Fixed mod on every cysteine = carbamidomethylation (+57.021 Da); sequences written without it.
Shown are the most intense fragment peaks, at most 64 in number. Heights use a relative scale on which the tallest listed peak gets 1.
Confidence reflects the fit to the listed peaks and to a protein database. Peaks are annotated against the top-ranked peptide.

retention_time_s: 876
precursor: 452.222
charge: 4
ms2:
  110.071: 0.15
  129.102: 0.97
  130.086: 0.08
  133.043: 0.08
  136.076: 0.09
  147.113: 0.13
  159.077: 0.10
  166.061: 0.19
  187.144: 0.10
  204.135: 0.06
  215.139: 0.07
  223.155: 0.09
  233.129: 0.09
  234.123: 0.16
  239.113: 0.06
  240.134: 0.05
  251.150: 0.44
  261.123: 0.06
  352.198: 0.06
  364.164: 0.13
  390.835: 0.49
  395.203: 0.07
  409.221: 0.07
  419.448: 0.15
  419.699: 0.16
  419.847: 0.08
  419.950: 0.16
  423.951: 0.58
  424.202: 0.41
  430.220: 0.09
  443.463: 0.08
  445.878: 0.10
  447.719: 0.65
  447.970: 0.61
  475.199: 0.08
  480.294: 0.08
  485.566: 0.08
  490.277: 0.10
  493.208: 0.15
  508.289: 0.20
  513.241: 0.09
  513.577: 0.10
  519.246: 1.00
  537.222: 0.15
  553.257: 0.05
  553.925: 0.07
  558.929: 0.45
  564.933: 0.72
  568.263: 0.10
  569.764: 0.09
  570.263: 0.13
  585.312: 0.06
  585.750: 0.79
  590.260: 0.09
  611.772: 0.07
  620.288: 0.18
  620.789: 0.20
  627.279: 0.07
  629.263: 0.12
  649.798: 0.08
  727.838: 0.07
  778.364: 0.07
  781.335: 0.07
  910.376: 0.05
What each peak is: 147.113 [y_1 +K] | 204.135 [y_2 +G] | 364.164 [y_3 +C] | 493.208 [y_4 +E] | 781.335 [y_6 +CK] | 910.376 [y_7 +E] | 537.222 [y_8++ +Y] | 585.750 [y_9++ +P] | 390.835 [y_9+++] | 649.798 [y_10++ +K] | 727.838 [y_12++ +GV] | 485.566 [y_12+++] | 778.364 [y_13++ +T] | 519.246 [y_13+++] | 564.933 [y_14+++ +H] | 423.951 [y_14++++] | 251.150 [b_2 +IH] | 352.198 [b_3 +T] | 409.221 [b_4 +G] | 508.289 [b_5 +V] | 553.925 [b_14+++] | 129.102 [y_1-H2O] | 130.086 [y_1-NH3] | 475.199 [y_4-H2O] | 490.277 [b_5-H2O] | 223.155 [a_2] | 480.294 [a_5] | 447.719 [precursor-H2O++++] | 447.970 [precursor-NH3++++] | 159.077 [TG internal] | 233.129 [PY-CO internal] | 239.113 [HT internal] | 261.123 [PY internal] | 395.203 [HTGV internal] | 110.071 [imm. H] | 133.043 [imm. C(cam)] | 136.076 [imm. Y] | 424.202 [y_14++++ 13C]
Possible peptides:
- IHTGVKPYECKECGK (99%)
Elemental formula: C77H124N22O24S2
Bond coverage: 13 of 14

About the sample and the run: Conditions of this sample: run type: standard. Precursor fragmentation: HCD. Sample: chemically synthesised peptides.